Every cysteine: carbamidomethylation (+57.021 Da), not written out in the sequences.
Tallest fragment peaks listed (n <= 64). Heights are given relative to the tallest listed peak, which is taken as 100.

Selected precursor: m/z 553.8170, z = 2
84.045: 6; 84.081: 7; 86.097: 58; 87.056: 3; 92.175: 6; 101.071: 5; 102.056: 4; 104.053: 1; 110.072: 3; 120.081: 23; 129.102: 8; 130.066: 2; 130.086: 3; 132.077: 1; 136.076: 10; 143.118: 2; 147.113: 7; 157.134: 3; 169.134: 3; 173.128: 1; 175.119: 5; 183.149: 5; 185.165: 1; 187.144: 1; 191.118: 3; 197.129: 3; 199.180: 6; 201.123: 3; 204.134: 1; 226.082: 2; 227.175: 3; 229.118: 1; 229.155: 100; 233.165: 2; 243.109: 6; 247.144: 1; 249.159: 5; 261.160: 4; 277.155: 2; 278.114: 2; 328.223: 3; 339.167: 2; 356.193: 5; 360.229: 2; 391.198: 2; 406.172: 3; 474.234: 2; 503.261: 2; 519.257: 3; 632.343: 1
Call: LYNQLFVPI [99%]
Mods: none | Molecular formula: C55H83N11O13 | Monoisotopic mass: 1105.6172 Da | Error: +2.0 ppm | Protein: Deoxyguanosinetriphosphate triphosphohydrolase-like protein (VSAL_I1091, B6EJ48) | Taxon: Aliivibrio salmonicida | Observed mass: 1105.619 Da | Stretches of unproven order: L1-Y2, P8-I9
Fragment assignments: 84.045 [imm Q-NH3], 86.097 [imm L/I], 87.056 [imm N], 101.071 [imm Q], 120.081 [imm F], 136.076 [imm Y], 169.134 [int VP-CO], 197.129 [int VP], 229.155 [y2], 233.165 [int LF-CO], 243.109 [int NQ], 247.144 [int FV], 249.159 [a2], 261.160 [int LF], 277.155 [b2], 278.114 [int YN], 328.223 [y3], 356.193 [int NQL], 360.229 [int LFV], 391.198 [b3], 406.172 [int YNQ], 503.261 [int NQLF], 519.257 [b4], 632.343 [b5]

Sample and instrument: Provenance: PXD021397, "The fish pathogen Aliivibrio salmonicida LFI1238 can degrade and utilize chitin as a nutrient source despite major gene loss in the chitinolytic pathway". The material is from Aliivibrio salmonicida LFI1238. The digest was prepared with trypsin. Acquisition: HCD on Q Exactive.